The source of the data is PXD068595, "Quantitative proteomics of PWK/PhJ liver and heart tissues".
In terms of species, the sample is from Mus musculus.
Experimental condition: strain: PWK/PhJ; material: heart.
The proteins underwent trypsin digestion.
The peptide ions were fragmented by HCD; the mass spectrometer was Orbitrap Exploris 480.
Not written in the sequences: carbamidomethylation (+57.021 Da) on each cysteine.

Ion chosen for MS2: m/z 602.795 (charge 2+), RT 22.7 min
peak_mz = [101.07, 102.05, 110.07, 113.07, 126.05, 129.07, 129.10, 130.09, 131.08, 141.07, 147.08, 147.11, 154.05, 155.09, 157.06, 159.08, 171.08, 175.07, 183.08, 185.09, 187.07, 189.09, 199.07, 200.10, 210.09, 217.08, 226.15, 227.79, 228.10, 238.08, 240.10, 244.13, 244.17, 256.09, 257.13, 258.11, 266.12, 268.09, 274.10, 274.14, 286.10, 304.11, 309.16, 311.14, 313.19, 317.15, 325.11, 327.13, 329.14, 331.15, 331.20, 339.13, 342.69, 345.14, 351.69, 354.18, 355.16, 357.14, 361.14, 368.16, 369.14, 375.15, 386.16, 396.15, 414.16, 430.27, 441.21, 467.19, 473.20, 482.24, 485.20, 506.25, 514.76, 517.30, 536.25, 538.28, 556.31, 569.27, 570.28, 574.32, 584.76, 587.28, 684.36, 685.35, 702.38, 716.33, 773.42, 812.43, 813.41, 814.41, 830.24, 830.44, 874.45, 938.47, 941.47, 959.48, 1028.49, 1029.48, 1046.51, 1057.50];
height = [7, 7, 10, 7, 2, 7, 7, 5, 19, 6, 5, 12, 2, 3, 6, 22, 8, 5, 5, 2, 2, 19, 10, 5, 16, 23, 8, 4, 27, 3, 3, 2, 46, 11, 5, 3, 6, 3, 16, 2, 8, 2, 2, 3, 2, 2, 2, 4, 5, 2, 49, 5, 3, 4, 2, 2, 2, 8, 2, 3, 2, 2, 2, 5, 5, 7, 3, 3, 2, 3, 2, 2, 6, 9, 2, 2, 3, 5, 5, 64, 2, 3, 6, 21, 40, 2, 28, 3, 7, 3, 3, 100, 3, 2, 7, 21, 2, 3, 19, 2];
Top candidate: ASSEGAQGSVSPK (prob. 0.99)
Modified residues: none; Calculated monoisotopic mass: 1203.5731 Da; Matched intensity: 81%; Cleavages seen: 11 of 12; Species: Mus musculus
Marked peaks: y9+ 830.44; y6+ 574.32; y3+ 331.20; y2+ 244.17; y7+ 702.38; y8+ 773.42; b3-H2O+ 228.10; SE internal 217.08; b2+ 159.08; y10+ 959.48; y7-NH3+ 685.35; y11+ 1046.51; SE-CO internal 189.09; a2+ 131.08; SEG internal 274.10; y1+ 147.11; SEG-H2O internal 256.09; SE-H2O internal 199.07; y5+ 517.30; b4-H2O+ 357.14; y2-H2O+ 226.15; SSE-H2O internal 286.10; imm E 102.05; y4+ 430.27; y10-H2O+ 941.47; y1-H2O+ 129.10; y9-NH3+ 813.41; GA internal 129.07; imm Q 101.07; y11-H2O++ 514.76; b2-H2O+ 141.07; SS-H2O internal 157.06; SS internal 175.07; y1-NH3+ 130.09; b5-H2O+ 414.16; GAQ internal 257.13; SS-CO internal 147.08; AQ internal 200.10; SEGA internal 345.14; y9-H2O+ 812.43; y7-H2O++ 342.69; y6-H2O+ 556.31; EGA-H2O internal 240.10; y11-NH3+ 1029.48; EGA internal 258.11; b4+ 375.15; b6-H2O+ 485.20; y11-H2O+ 1028.49; y3-H2O+ 313.19; SSE internal 304.11; EG internal 187.07; EGAQ internal 386.16; SVS internal 274.14; y7++ 351.69; SSEG internal 361.14; SP internal 185.09